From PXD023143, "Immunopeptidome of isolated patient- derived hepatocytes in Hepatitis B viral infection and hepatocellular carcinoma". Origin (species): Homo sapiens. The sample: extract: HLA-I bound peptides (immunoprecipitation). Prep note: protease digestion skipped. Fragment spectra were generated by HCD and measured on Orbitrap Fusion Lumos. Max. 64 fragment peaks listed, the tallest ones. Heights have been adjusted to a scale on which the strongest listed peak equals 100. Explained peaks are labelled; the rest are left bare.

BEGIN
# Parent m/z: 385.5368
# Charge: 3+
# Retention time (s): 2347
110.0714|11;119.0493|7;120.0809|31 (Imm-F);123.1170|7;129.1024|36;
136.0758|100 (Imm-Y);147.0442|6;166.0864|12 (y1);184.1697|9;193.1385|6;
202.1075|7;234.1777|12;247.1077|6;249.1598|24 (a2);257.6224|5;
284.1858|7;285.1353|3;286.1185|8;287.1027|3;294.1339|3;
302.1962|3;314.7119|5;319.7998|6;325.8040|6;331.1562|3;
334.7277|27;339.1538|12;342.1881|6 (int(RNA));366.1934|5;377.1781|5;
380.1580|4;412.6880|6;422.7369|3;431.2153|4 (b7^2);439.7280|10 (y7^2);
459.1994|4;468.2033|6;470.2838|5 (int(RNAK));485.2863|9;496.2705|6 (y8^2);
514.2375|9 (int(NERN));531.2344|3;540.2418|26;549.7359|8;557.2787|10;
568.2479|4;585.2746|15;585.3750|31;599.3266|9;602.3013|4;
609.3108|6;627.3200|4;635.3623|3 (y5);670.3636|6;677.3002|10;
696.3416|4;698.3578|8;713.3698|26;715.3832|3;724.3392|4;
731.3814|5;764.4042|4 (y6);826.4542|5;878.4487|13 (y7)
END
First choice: YINERNAKF, firm, 99%
Modified residues: none
Elemental formula: C52H79N15O15
Monoisotopic mass: 1153.5880 Da
Matched intensity: 34%
Backbone bonds with an ion: 6 of 8
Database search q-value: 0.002
Observed mass: 1153.589 Da
Order taken from the database: R5-A7